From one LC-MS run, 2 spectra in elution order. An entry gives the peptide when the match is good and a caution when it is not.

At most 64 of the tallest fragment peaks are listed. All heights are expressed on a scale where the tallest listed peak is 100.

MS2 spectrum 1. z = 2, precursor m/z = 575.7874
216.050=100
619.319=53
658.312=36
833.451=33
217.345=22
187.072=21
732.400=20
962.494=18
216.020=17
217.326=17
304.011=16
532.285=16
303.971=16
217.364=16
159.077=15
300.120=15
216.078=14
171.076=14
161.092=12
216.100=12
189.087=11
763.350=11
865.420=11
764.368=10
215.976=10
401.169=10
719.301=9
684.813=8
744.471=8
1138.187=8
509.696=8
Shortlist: {"TSETLSTAGQR": "secure"}
Modifications: none
Theoretical neutral mass: 1149.5626 Da
Bond coverage: 5 of 10
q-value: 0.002
Protein: Tumor protein D53 isoform X1 (tpd52l1, A0A8M2B812)
Residues: 121-131
Species: Danio rerio
Measured neutral mass: 1149.560 Da
Order not shown by the fragments: T1-S2, T7-R11
Assigned peaks: y5 at 532.285, y6 +S at 619.319, y7 +L at 732.400, y8 +T at 833.451, y9 +E at 962.494, b2 +TS at 189.087, b2-H2O at 171.076, b3-H2O at 300.120, b4-H2O at 401.169, a2 at 161.092

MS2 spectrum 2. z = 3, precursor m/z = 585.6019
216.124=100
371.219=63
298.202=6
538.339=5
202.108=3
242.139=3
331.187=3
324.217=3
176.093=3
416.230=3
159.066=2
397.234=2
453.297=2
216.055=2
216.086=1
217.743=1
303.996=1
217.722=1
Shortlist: unidentified
Measured neutral mass: 1753.784 Da

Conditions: Sample source (organism): Danio rerio. Conditions of this sample: material: photoreceptor outer segments (retina); genotype: wild type sibling; time: adult, 5 months; extract: sucrose gradient enriched outer segments. The enzyme used for digestion was trypsin. The measurements used Q Exactive HF as the mass spectrometer and HCD for fragmentation.